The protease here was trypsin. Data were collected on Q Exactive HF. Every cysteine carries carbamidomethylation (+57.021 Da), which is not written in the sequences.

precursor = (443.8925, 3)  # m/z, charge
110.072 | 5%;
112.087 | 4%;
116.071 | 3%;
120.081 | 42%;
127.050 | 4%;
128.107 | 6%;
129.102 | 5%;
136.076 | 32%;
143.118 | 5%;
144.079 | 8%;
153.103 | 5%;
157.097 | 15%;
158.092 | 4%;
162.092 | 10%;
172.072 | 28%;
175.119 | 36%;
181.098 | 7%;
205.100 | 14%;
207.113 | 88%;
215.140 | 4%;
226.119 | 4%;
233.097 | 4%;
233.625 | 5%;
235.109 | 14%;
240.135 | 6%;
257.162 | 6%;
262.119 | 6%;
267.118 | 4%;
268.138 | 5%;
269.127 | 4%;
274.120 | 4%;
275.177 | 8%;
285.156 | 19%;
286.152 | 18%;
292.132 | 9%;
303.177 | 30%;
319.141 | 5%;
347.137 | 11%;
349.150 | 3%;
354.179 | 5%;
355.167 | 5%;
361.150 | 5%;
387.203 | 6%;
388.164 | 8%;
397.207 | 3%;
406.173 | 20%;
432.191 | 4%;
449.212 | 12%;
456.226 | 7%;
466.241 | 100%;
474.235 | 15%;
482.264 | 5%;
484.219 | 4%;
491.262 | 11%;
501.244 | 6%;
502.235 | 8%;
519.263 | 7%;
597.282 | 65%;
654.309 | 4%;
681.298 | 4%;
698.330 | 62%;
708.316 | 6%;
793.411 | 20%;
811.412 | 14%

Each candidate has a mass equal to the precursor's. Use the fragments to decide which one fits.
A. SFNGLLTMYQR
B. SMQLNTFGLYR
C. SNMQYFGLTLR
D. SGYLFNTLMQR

(A)
Number of matched b and y ions: 12 for A, 2 for B, 1 for C and 2 for D.

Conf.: 0.99
Identified fragments: 466.241 is y3, 207.113 is a2, 597.282 is y4, 698.330 is y5, 120.081 is imm F, 175.119 is y1, 136.076 is imm Y, 303.177 is y2, 172.072 is internal NG, 406.173 is b4, 793.411 is y6-H2O, 285.156 is internal NGL, 286.152 is y2-NH3, 235.109 is b2, 811.412 is y6, 205.100 is internal TM-CO, 449.212 is y3-NH3, 491.262 is y8^2, 292.132 is internal YQ, 502.235 is b5-NH3, 388.164 is b4-H2O, 519.263 is b5, 501.244 is b5-H2O, 262.119 is internal FN, 319.141 is internal FNG, 233.625 is y3^2, 482.264 is y8-H2O^2, 233.097 is internal TM, 681.298 is y5-NH3, 158.092 is y1-NH3, 112.087 is imm R-NH3, 215.140 is internal LT, 397.207 is y6-H2O^2, 349.150 is b3